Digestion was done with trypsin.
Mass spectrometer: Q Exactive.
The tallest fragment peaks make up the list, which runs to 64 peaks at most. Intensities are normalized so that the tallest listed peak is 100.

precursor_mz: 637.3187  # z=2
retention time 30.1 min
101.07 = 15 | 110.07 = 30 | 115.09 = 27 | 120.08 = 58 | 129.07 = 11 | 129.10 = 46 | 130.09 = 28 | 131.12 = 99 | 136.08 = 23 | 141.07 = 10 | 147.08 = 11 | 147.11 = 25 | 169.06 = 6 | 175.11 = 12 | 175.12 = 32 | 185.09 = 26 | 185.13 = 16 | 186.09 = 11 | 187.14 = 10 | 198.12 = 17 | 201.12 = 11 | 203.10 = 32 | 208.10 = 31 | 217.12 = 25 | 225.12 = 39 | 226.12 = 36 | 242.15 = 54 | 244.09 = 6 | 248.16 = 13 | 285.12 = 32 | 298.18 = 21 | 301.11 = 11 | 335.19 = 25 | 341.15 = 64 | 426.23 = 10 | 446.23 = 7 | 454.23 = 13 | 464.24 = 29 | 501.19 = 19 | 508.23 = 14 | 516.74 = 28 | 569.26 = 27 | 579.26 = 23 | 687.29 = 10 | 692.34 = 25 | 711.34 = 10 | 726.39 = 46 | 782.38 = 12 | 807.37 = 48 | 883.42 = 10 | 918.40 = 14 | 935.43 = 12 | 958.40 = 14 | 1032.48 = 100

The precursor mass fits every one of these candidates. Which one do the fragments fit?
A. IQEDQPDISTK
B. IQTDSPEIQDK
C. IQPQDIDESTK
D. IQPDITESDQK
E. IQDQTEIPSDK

C, namely IQPQDIDESTK. The counts of b and y ions that match are 7 for A, 4 for B, 11 for C, 6 for D and 5 for E.

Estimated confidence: 99%
Peaks accounted for: 147.11 is y1, 248.16 is y2, 335.19 is y3, 464.24 is y4, 579.26 is y5, 692.34 is y6, 807.37 is y7, 935.43 is y8, 1032.48 is y9, 516.74 is y9(2+), 242.15 is b2, 129.10 is y1-18, 130.09 is y1-17, 446.23 is y4-18, 918.40 is y8-17, 508.23 is y9-17(2+), 225.12 is b2-17, 341.15 is int PQD, 454.23 is int PQDI, 569.26 is int PQDID, 101.07 is Q immonium